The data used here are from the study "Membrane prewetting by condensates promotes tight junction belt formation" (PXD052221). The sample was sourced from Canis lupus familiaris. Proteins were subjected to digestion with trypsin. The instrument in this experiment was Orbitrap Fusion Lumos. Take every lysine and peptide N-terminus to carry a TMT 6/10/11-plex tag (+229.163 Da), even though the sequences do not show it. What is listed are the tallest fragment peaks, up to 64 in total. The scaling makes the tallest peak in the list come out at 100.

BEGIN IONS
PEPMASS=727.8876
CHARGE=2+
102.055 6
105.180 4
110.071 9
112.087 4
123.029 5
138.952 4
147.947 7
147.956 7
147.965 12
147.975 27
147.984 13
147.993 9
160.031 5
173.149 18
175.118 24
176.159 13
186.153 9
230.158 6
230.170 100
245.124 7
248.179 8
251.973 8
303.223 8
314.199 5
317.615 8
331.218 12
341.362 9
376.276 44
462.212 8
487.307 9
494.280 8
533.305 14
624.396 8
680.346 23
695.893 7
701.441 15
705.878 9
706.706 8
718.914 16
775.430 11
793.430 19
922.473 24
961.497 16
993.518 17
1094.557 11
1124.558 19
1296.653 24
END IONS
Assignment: TYGEIEATVSR
Assignment confidence: 99%
Other contenders: nothing close
Modifications: only the fixed ones
Formula: C60[13C]4H104N15[15N]O22
Calculated monoisotopic mass: 1453.7616 Da
Explained intensity: 49%
Precursor neutral mass: 1453.761 Da
Order not fixed by the main ion series: G3-E4, V9-S10
Fragment matches: 102.055 = E immonium, 112.087 = R-17 immonium, 175.118 = y1, 230.170 = cleaved tag, 245.124 = y2-17, 303.223 = a1, 331.218 = b1, 494.280 = b2, 533.305 = y5, 680.346 = b4, 775.430 = y7, 793.430 = b5, 922.473 = b6, 961.497 = y9, 993.518 = b7, 1094.557 = b8, 1124.558 = y10